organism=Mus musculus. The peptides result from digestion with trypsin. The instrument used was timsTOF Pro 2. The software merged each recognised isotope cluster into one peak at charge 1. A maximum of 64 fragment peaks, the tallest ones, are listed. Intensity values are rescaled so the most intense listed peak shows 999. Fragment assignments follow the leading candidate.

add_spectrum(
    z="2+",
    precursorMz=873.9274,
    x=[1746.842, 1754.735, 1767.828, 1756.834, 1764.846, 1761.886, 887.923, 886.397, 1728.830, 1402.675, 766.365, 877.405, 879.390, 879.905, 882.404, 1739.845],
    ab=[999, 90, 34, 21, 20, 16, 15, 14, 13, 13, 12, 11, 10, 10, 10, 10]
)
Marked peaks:
y7+: 766.365
p+: 1746.842
Top hit: HLGDAFKPDPNSSSFK (about even, 60%); else something unlisted (about even, 40%)
Measured neutral mass: 1745.840 Da